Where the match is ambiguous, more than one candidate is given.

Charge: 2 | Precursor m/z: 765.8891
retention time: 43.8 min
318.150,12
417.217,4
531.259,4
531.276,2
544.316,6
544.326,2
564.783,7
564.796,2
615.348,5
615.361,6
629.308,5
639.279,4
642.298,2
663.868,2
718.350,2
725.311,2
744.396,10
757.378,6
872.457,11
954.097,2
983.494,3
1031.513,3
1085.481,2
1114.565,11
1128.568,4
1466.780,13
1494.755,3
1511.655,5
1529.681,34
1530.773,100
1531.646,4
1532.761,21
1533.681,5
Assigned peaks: 544.316: y5 | 615.361: y6 | 744.396: y7 | 872.457: y8 | 1114.565: y10 | 663.868: y12++ | 318.150: b3 | 417.217: b4 | 531.259: b5 | 983.494: y9-NH3 | 642.298: b6-NH3 | 757.378: precursor-NH3++ | 1530.773: precursor
Suggested sequence: M[+15.9949]GLVNQQEAAQAVR (0.99)
Modifications: oxidation on M1 | Backbone bonds with an ion: 8 of 13 | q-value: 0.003 | Neutral mass: 1529.764 Da | Specificity: one end was not made by the enzyme

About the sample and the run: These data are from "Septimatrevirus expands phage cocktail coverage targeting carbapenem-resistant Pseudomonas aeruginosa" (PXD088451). Digestion of the proteins employed trypsin. The spectra were recorded on timsTOF HT.